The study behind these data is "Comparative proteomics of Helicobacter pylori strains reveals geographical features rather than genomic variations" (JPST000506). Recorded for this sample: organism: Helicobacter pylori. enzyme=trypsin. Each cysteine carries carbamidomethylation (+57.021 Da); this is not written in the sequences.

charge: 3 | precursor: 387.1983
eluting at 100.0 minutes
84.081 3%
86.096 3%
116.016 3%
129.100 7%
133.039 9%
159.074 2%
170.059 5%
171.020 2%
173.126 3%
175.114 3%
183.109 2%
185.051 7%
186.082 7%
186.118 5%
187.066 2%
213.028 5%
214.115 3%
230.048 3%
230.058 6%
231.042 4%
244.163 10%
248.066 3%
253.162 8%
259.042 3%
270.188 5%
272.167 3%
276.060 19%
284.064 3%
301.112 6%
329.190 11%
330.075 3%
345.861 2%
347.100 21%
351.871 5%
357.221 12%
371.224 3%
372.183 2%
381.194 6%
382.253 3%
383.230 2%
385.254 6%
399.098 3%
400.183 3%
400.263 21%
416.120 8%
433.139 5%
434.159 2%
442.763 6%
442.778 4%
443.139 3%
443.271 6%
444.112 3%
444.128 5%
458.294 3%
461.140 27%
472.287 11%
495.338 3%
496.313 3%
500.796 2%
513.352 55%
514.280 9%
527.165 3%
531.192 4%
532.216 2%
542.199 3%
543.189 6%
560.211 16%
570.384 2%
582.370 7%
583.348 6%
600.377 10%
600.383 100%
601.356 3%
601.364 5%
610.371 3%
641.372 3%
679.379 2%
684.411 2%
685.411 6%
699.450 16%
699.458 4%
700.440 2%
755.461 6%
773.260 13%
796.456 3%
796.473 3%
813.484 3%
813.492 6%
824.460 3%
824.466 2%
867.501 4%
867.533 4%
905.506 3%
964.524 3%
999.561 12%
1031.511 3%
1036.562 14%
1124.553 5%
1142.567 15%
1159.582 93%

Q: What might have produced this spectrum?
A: CDANVSIRPK, probability 0.99

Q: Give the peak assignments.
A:
immonium K-NH3	84.081
immonium L/I	86.096
y1-H2O	129.100
y2	244.163
a2	248.066
b2	276.060
DAN internal	301.112
b3	347.100
SIR internal	357.221
ANVS internal	372.183
prec-H2O³⁺	381.194
y3-H2O	382.253
DANV internal	400.183
y3	400.263
y8²⁺	442.763
b4-H2O	443.139
b4-NH3	444.112
b4	461.140
y4-H2O	495.338
y4	513.352
a5	532.216
b5-H2O	542.199
b5-NH3	543.189
b5	560.211
y5-H2O	582.370
y5-NH3	583.348
y5	600.383
y6	699.450
y7-NH3	796.473
y7	813.492
y8-NH3	867.501
y9	999.561
prec	1159.582